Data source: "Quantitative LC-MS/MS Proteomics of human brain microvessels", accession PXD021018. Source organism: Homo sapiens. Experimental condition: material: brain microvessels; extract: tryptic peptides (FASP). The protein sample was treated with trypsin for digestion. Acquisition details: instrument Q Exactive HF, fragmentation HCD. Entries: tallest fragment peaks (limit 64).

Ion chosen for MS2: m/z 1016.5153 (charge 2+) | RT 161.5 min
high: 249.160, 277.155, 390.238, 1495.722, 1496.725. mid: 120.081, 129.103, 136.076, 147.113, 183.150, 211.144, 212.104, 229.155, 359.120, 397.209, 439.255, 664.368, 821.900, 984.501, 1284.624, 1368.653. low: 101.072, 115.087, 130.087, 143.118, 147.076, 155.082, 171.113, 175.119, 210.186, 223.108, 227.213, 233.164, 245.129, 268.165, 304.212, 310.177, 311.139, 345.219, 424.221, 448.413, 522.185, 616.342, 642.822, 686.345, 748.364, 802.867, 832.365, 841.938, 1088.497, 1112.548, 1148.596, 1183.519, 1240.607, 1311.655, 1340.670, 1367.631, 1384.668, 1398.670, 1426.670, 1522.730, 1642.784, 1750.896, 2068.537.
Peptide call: YLIFPNPVC(+57.02)LEPGISYK with a sodium ion in place of a proton (+21.982 Da) (unlocalised) (90%)
Species: Homo sapiens
Marked peaks: 120.081 -> imm(F), 129.103 -> y1-H2O, 130.087 -> y1-NH3, 136.076 -> imm(Y), 143.118 -> int. GI-CO, 147.113 -> y1, 155.082 -> int. PG, 171.113 -> int. GI, 212.104 -> int. PN, 245.129 -> int. FP, 249.160 -> a2, 268.165 -> int. PGI, 277.155 -> b2, 310.177 -> y2, 390.238 -> b3, 397.209 -> y3, 616.342 -> b5-H2O, 642.822 -> y11(2+), 664.368 -> y6, 748.364 -> y13(2+), 821.900 -> y14(2+), 1088.497 -> y9, 1284.624 -> y11, 1340.670 -> a11, 1368.653 -> b11, 1398.670 -> y12, 1495.722 -> y13, 1496.725 -> y13 M+1, 1522.730 -> b13, 1642.784 -> y14